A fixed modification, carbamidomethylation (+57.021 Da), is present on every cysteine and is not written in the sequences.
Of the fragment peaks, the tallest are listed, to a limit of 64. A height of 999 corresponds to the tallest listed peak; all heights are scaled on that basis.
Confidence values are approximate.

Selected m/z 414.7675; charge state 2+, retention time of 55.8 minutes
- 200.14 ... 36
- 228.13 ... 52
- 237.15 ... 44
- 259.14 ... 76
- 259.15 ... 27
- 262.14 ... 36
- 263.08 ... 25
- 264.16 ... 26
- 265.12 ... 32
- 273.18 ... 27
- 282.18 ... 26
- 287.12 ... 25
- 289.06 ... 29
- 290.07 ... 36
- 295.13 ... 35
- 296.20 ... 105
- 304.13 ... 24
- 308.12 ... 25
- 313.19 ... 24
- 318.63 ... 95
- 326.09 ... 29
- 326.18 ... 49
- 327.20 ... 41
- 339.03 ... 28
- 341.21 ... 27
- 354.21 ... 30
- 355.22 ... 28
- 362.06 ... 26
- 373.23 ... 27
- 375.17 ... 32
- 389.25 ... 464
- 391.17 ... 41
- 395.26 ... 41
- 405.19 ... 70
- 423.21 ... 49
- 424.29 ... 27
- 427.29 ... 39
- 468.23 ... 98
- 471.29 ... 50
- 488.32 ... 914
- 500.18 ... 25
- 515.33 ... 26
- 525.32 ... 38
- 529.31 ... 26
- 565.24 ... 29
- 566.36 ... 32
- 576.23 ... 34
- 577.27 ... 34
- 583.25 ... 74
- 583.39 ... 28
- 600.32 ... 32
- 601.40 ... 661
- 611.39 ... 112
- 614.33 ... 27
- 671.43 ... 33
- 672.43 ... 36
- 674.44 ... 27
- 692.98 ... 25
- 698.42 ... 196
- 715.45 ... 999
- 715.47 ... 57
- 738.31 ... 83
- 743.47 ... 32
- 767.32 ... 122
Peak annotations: 715.45 [y(6)]; 488.32 [y(4)]; 601.40 [y(5)]; 389.25 [y(3)]; 698.42 [y(6)-NH3]; 259.14 [y(2)-NH3]; 228.13 [b(2)]; 471.29 [y(4)-NH3]; 327.20 [internal-NIV]; 427.29 [internal-IVIT]; 583.39 [y(5)-H2O]; 341.21 [b(3)]
ID: INIVITR (99%)
Molecular formula: C37H69N11O10
Calculated mass: 827.5229 Da
Precursor error: -2.9 ppm
Share of listed intensity explained: 62%
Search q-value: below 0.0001
From protein: Dihydrofolate reductase (dfr1, P36591)
Organism: Schizosaccharomyces pombe
Neutral mass: 827.520 Da

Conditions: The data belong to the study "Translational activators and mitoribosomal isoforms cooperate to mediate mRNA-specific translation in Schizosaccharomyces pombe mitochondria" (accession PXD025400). organism=Schizosaccharomyces pombe 927. The study identifies translational activators (Cbp7, Cbp8) and partners controlling Cytb and Cox1 synthesis in fission yeast mitochondria. cMyc-tagged Cbp7, Mrh5 and Ppr4 were immunoprecipitated from mitochondrial extracts, with an untagged wild type as control, and co-purifying proteins were identified by LC-MS/MS. Sample conditions: material: mitochondria; extract: anti-cMyc immunoprecipitate. Proteins were cut into peptides with trypsin. Run on timsTOF Pro.